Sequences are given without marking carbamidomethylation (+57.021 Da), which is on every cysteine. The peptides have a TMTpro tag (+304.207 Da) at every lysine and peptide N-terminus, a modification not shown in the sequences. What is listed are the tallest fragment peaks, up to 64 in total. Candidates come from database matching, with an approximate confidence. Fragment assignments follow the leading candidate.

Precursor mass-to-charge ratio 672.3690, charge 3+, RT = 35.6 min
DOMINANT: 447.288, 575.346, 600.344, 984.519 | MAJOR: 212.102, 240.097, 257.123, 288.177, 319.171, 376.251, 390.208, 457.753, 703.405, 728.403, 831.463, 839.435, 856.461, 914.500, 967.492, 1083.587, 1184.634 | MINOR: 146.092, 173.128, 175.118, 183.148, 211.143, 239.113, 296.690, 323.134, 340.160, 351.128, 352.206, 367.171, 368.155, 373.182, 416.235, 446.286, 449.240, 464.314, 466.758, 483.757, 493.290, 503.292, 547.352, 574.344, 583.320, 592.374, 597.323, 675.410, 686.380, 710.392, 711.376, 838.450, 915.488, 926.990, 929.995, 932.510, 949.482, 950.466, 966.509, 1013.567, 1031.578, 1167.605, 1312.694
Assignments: 175.118 = y(1) +R, 319.171 = y(3) +GS, 390.208 = y(4) +A, 503.292 = y(5) +L, 600.344 = y(6) +P, 728.403 = y(7) +Q, 856.461 = y(8) +Q, 984.519 = y(9) +Q, 1083.587 = y(10) +V, 1184.634 = y(11) +T, 1312.694 = y(12) +Q, 376.251 = b(1) +A, 447.288 = b(2) +A, 575.346 = b(3) +Q, 703.405 = b(4) +Q, 831.463 = b(5) +Q, 932.510 = b(6) +T, 1031.578 = b(7) +V, 373.182 = y(4)-NH3, 583.320 = y(6)-NH3, 710.392 = y(7)-H2O, 711.376 = y(7)-NH3, 838.450 = y(8)-H2O, 839.435 = y(8)-NH3, 966.509 = y(9)-H2O, 967.492 = y(9)-NH3, 483.757 = y(9)-H2O 2+, 1167.605 = y(11)-NH3, 686.380 = b(4)-NH3, 914.500 = b(6)-H2O, 915.488 = b(6)-NH3, 1013.567 = b(7)-H2O, 547.352 = a(3), 675.410 = a(4), 183.148 = internal PL-CO, 211.143 = internal PL, 257.123 = internal QQ
Sequences that fit: {"AAQQQTVQQQPLAGSR": "99%"}
Theoretical neutral mass: 2014.0880 Da
Precursor mass error: -1.4 ppm
Bonds covered: 14 of 15
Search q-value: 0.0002
From protein: Mitogen-activated protein kinase kinase kinase 1 (MAP3K1, Q13233)
Position in protein: 517-532
Neutral mass: 2014.085 Da

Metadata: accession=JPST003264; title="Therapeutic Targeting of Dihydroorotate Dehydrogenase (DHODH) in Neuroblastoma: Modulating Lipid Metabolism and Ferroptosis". Organism(s): Homo sapiens. Experimental condition: strain: SK-N-BE(2)C; material: cells; medium: DMEM with 10% fetal bovine serum; mixed conditions: Regorafenib vs DMSO vehicle, DHODH shRNA knockdown vs LacZ control; fraction: fraction 7. The proteins had been digested by trypsin. Instrument = Orbitrap Fusion Lumos; fragmentation = HCD.